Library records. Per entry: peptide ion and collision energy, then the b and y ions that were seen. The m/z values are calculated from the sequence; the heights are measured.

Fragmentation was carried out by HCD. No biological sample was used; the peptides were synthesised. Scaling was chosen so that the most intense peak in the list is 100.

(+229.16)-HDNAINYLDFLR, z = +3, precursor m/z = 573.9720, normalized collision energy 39
175.119 → 16 = y1
184.118 → 3 = b1++
241.632 → 8 = b2++
288.203 → 3 = y2
298.653 → 100 = b3++
334.172 → 46 = b4++
367.229 → 11 = b1
390.714 → 2 = b5++
435.271 → 31 = y3
447.735 → 5 = b6++
482.256 → 17 = b2
529.267 → 2 = b7++
550.298 → 23 = y4
596.299 → 28 = b3
663.382 → 20 = y5
667.336 → 47 = b4
780.420 → 6 = b5
826.446 → 14 = y6
894.463 → 6 = b6
940.489 → 30 = y7
1053.573 → 3 = y8

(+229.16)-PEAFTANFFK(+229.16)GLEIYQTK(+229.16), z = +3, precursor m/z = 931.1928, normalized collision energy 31
376.276 → 100 = y1
768.445 → 100 = y4
806.450 → 100 = b10++
881.529 → 100 = y5
891.503 → 100 = b12++
956.024 → 100 = b13++
1012.567 → 100 = b14++

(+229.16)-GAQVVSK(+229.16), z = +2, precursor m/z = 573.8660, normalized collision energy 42
287.192 → 24 = b1
358.229 → 46 = b2
376.276 → 67 = y1
463.308 → 88 = y2
486.287 → 100 = b3
562.376 → 65 = y3
585.356 → 88 = b4
661.445 → 28 = y4
684.424 → 56 = b5
771.456 → 20 = b6
860.540 → 10 = y6

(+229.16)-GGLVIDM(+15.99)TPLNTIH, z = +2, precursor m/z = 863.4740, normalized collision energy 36
156.077 → 100 = y1
269.161 → 17 = y2
287.192 → 3 = b1
344.213 → 5 = b2
370.208 → 7 = y3
457.297 → 22 = b3
484.251 → 6 = y4
556.366 → 44 = b4
669.450 → 28 = b5
694.388 → 10 = y6
720.382 → 2 = y13++
784.477 → 49 = b6
795.436 → 1 = y7
931.512 → 10 = b7
1032.560 → 19 = b8
1242.697 → 2 = b10
1356.740 → 1 = b11

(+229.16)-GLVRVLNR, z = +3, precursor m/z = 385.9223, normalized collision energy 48
175.119 → 63 = y1
287.192 → 100 = b1
289.162 → 16 = y2
328.226 → 32 = b4++
378.746 → 4 = y6++
400.276 → 82 = b2
402.246 → 26 = y3
499.344 → 18 = b3
501.314 → 21 = y4

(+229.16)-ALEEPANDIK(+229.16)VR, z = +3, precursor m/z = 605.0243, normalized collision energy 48
175.119 → 81 = y1
274.187 → 9 = y2
301.207 → 89 = b1
372.768 → 26 = y4++
414.291 → 67 = b2
430.282 → 5 = y5++
487.303 → 3 = y6++
543.334 → 100 = b3
631.445 → 6 = y3
672.377 → 69 = b4
744.529 → 17 = y4
769.429 → 6 = b5
770.443 → 3 = b10++
840.466 → 4 = b6
859.556 → 5 = y5
954.509 → 3 = b7
973.599 → 4 = y6
1044.636 → 5 = y7
1069.536 → 7 = b8
1141.689 → 13 = y8

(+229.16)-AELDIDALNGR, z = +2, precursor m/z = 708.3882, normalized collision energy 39
175.119 → 34 = y1
232.140 → 15 = y2
301.207 → 33 = b1
346.183 → 9 = y3
430.250 → 47 = b2
459.267 → 7 = y4
530.305 → 100 = y5
543.334 → 17 = b3
645.331 → 7 = y6
658.361 → 96 = b4
758.416 → 34 = y7
771.445 → 11 = b5
873.442 → 6 = y8
886.472 → 65 = b6
957.509 → 17 = b7
986.527 → 7 = y9
1070.593 → 2 = b8
1115.569 → 5 = y10

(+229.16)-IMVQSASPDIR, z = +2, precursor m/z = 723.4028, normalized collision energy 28
175.119 → 8 = y1
288.203 → 100 = y2
343.254 → 11 = b1
474.295 → 8 = b2
500.283 → 1 = y4
573.363 → 6 = b3
701.422 → 5 = b4
745.384 → 3 = y7
788.454 → 3 = b5
859.491 → 3 = b6
873.442 → 3 = y8
946.523 → 5 = b7
972.511 → 2 = y9
1103.551 → 4 = y10
1158.603 → 19 = b9

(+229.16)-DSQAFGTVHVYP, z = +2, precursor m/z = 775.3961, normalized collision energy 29
116.071 → 2 = y1
279.134 → 3 = y2
345.197 → 2 = b1
460.237 → 1 = y8++
515.261 → 2 = y4
586.799 → 100 = b9++
631.325 → 2 = b4
636.333 → 60 = b10++
717.864 → 35 = b11++
778.393 → 2 = b5
835.415 → 1 = b6
936.462 → 7 = b7
1035.531 → 19 = b8
1172.590 → 2 = b9

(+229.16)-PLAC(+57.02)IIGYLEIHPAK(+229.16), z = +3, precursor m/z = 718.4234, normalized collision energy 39
272.686 → 6 = y3++
341.216 → 6 = y4++
376.276 → 58 = y1
440.307 → 7 = b2
447.313 → 20 = y2
511.344 → 10 = b3
544.366 → 100 = y3
671.375 → 30 = b4
681.424 → 9 = y4
784.459 → 33 = b5
794.509 → 3 = y5
897.543 → 19 = b6
923.551 → 3 = y6
954.564 → 39 = b7
1036.635 → 2 = y7
1117.628 → 18 = b8
1230.712 → 8 = b9
1256.720 → 2 = y9
1359.754 → 17 = b10
1472.839 → 3 = b11

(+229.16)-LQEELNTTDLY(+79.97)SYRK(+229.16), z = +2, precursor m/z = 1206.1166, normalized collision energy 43
343.254 → 100 = b1
376.276 → 66 = y1
471.313 → 66 = b2
532.377 → 10 = y2
600.355 → 61 = b3
695.440 → 11 = y3
729.398 → 74 = b4
782.472 → 11 = y4
842.482 → 25 = b5
956.525 → 28 = b6
1057.573 → 6 = b7
1138.586 → 24 = y6
1273.647 → 19 = b9
1455.708 → 5 = y9

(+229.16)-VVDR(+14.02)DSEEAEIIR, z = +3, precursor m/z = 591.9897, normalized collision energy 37
175.119 → 100 = y1
288.203 → 10 = y2
329.239 → 38 = b1
357.229 → 14 = b4++
401.287 → 25 = y3
414.742 → 33 = b5++
428.307 → 33 = b2
458.258 → 4 = b6++
522.780 → 14 = b7++
530.330 → 23 = y4
543.334 → 71 = b3
587.301 → 25 = b8++
601.367 → 31 = y5
616.318 → 44 = y10++
622.820 → 17 = b9++
673.831 → 2 = y11++
687.341 → 84 = b10++
723.365 → 14 = y12++
730.409 → 18 = y6
743.883 → 30 = b11++
800.425 → 17 = b12++
859.452 → 6 = y7
946.484 → 9 = y8
1061.511 → 6 = y9
1373.675 → 6 = b10
1486.759 → 1 = b11